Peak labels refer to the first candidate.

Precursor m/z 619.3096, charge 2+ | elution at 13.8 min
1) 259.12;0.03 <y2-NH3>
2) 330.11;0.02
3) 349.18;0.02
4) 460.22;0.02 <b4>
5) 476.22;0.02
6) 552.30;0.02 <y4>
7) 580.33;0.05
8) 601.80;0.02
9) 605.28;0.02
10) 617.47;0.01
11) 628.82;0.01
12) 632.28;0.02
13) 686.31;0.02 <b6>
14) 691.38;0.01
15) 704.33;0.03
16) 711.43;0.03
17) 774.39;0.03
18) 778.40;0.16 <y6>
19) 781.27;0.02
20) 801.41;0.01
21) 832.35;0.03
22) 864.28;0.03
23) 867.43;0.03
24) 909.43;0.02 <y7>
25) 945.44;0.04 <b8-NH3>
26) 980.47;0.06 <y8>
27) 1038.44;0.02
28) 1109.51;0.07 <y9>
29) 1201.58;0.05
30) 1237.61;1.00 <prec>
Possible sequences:
- KEAMPEIYEK [confident, 99%]
Calculated mass: 1236.6060 Da | Mass error: -1.1 ppm | Explained intensity: 75% | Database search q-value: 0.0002 | Neutral mass: 1236.605 Da

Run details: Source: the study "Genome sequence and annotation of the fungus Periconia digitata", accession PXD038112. The sample analysed here came from Periconia digitata. Recorded for this sample: strain: Y3 (CNCM I-4278); material: mycelium. The digestion used trypsin. The mass spectrometer used for acquisition was timsTOF Pro.